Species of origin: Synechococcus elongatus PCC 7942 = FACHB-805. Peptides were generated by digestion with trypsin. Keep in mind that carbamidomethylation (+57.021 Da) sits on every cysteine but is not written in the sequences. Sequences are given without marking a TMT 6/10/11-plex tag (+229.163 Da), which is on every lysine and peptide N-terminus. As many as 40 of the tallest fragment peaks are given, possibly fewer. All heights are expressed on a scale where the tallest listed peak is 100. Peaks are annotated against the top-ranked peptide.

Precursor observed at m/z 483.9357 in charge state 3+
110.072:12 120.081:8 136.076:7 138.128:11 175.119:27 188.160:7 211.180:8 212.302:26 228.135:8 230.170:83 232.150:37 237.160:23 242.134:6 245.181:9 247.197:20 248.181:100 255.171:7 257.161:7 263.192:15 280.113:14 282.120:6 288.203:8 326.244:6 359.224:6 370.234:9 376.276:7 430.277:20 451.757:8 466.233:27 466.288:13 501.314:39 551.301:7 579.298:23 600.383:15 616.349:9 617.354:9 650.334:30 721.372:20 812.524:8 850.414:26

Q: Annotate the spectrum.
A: immonium Y = 136.076; y1 = 175.119; int. VAG = 228.135; intact tag = 230.170; y2-NH3 = 257.161; y4 = 430.277; y5 = 501.314; a3 = 551.301; b3 = 579.298; y6 = 600.383; b4 = 650.334; b5 = 721.372; b6 = 850.414

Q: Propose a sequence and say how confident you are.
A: YGEAAEVAGVVR [very strong]

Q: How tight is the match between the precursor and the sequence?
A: Error in ppm: +1.8 (calculated m/z 483.9348).

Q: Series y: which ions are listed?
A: y1, y4, y5 and y6.

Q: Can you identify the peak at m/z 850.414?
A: m/z 850.414, ion b6, the first 6 residues (YGEAAE), charge 1+.

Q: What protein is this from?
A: 3-oxoacyl-[acyl-carrier-protein] reductase (Synpcc7942_0684, Q31QF3), residues 213 to 224.